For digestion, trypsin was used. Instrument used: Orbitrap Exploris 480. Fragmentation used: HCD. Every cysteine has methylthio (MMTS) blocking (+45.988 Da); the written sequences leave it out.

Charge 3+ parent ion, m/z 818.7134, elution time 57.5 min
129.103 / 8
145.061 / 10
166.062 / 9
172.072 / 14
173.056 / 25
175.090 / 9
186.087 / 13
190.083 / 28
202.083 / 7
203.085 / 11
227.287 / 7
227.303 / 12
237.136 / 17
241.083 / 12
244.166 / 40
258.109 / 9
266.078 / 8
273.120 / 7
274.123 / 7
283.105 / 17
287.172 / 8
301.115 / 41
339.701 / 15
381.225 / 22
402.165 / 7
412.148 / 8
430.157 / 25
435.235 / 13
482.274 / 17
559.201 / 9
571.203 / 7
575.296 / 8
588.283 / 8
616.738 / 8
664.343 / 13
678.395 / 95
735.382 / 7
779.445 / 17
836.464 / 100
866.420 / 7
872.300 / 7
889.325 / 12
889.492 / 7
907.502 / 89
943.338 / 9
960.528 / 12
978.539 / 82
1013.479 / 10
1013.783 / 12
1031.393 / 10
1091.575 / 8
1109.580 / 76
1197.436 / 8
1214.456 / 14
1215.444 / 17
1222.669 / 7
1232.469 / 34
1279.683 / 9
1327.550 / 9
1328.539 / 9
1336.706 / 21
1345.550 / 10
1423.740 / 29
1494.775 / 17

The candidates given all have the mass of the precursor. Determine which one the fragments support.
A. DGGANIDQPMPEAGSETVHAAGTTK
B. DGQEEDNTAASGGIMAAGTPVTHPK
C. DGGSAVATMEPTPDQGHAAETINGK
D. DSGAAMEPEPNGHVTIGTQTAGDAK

It's B: DGQEEDNTAASGGIMAAGTPVTHPK.

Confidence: 0.99
Interpreted peaks: 244.166: y2; 381.225: y3; 482.274: y4; 678.395: y6; 339.701: y6++; 779.445: y7; 836.464: y8; 907.502: y9; 978.539: y10; 1109.580: y11; 1222.669: y12; 1279.683: y13; 1336.706: y14; 1423.740: y15; 1494.775: y16; 173.056: b2; 301.115: b3; 430.157: b4; 559.201: b5; 889.325: b8; 1031.393: b10; 1232.469: b13; 1345.550: b14; 129.103: y1-H2O; 889.492: y9-H2O; 960.528: y10-H2O; 1091.575: y11-H2O; 283.105: b3-H2O; 412.148: b4-H2O; 872.300: b8-NH3; 943.338: b9-NH3; 1214.456: b13-H2O; 1215.444: b13-NH3; 1327.550: b14-H2O; 145.061: a2; 273.120: a3; 402.165: a4; 175.090: int MA-CO; 186.087: int GQ; 202.083: int SGG; 203.085: int MA; 258.109: int QE; 274.123: int MAA; 435.235: int PVTH